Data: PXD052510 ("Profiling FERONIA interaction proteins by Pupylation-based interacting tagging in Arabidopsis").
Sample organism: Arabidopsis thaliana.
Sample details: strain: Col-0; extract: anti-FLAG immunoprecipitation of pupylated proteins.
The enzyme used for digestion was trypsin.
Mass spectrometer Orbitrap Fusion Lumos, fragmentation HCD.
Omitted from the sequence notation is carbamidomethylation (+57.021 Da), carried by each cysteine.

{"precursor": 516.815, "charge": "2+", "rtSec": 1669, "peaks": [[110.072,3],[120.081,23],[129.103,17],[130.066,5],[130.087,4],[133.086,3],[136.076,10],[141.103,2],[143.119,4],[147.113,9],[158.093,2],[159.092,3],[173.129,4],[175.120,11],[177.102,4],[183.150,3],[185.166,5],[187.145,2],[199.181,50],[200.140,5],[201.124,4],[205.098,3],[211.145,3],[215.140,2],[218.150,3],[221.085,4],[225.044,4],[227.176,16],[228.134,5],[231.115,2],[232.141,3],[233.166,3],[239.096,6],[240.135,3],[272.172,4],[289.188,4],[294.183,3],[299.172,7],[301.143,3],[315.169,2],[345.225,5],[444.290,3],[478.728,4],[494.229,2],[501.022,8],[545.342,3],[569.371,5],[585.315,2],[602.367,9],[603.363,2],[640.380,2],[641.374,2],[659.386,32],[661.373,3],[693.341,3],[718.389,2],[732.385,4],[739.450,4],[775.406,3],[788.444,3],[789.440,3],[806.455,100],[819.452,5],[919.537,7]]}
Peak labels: y8 (806.455), a2 (199.181), y7 (659.386), Imm-F (120.081), b2 (227.176), y1 (175.120), y6 (602.367), y9 (919.537), y3 (345.225), TV-CO internal (173.129), TV internal (201.124), FG-CO internal (177.102), FG internal (205.098), y2 (232.141), y4 (444.290), y8-H2O (788.444), y5 (545.342), GGTV internal (315.169), y1-NH3 (158.093), y7-H2O (641.374)
Peptide call: IIFGGTVIGR
Conf.: very high, 99%
Mods: none | Cleavages seen: 9 of 9 | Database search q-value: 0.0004